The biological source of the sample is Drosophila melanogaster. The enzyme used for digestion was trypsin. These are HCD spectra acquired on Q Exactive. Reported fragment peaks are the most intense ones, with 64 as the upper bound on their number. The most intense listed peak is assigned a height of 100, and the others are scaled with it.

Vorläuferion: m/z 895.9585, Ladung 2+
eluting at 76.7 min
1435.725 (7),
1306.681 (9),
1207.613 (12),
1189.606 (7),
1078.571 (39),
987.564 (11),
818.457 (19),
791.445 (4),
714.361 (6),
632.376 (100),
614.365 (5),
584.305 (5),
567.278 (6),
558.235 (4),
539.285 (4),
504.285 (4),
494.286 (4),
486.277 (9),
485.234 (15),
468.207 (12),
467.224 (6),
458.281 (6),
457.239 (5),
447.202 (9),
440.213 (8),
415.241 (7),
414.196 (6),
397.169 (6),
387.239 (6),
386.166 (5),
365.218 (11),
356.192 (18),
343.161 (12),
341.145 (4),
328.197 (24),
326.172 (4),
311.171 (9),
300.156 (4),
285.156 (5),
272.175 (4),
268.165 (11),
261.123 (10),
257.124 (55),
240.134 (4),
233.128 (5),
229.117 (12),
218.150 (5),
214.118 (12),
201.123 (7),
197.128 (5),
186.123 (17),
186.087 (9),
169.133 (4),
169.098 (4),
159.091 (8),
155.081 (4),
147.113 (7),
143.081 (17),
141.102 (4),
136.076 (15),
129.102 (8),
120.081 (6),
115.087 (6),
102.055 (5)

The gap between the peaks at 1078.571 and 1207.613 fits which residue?
Gap: 129.042 | Match: glutamate (E) | Residue mass: 129.043

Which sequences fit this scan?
{"AANVEVEPYWPGLFAK": "99%"}

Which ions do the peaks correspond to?
147.113 = y1+, 218.150 = y2+, 365.218 = y3+, 632.376 = y6+, 818.457 = y7+, 1078.571 = y9+, 1207.613 = y10+, 1306.681 = y11+, 1435.725 = y12+, 143.081 = b2+, 257.124 = b3+, 356.192 = b4+, 485.234 = b5+, 584.305 = b6+, 129.102 = y1-H2O+, 201.123 = y2-NH3+, 1189.606 = y10-H2O+, 467.224 = b5-H2O+, 468.207 = b5-NH3+, 567.278 = b6-NH3+, 115.087 = a2+, 328.197 = a4+, 457.239 = a5+, 155.081 = internal PG, 186.087 = internal AN, 186.123 = internal NV-CO, 214.118 = internal NV, 229.117 = internal VE, 233.128 = internal PY-CO, 261.123 = internal PY, 268.165 = internal PGL, 285.156 = internal ANV, 326.172 = internal VEP, 343.161 = internal NVE, 414.196 = internal ANVE, 447.202 = internal PYW, 714.361 = internal PYWPGL, 102.055 = Imm-E, 120.081 = Imm-F, 136.076 = Imm-Y, 159.091 = Imm-W